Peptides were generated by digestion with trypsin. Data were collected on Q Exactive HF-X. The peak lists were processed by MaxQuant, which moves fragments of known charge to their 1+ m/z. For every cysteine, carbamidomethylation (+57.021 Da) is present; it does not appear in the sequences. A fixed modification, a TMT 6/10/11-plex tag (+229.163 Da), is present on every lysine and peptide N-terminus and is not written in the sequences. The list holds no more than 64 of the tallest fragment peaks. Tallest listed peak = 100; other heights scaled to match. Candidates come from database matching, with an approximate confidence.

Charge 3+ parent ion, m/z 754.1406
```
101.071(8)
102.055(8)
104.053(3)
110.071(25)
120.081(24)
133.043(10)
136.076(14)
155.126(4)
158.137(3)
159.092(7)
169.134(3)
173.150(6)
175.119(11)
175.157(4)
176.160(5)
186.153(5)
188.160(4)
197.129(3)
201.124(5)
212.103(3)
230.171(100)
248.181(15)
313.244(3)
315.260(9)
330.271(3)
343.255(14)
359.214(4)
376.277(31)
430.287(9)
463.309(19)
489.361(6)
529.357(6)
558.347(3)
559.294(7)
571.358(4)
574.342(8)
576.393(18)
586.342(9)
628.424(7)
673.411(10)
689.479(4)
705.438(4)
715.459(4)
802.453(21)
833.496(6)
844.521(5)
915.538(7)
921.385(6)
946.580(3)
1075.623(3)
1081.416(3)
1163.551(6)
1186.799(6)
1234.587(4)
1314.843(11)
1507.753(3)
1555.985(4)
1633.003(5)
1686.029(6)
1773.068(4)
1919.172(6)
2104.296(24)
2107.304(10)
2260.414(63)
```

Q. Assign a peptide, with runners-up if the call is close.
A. LSVVSLKEIQESLK
Confidence: very strong, 99%
Other candidates: nothing close

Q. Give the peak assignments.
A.
- 230.17: whole tag
- 2260.41: p
- 376.28: y1
- 576.39: y3
- 343.26: b1
- 1314.84: b8
- 430.29: b2
- 315.26: a1
- 102.06: imm. E
- 101.07: imm. Q
- 628.42: b4
- 529.36: b3
- 489.36: y2
- 833.50: y5
- 1633.00: y10
- 705.44: y4
- 1555.99: b10
- 715.46: b5
- 946.58: y6
- 1075.62: y7

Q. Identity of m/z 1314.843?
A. The m/z 1314.843 peak is b8, meaning the first 8 residues (LSVVSLKE), charge 1+.

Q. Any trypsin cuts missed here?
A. Cleavage did not occur after K7; the total is 1.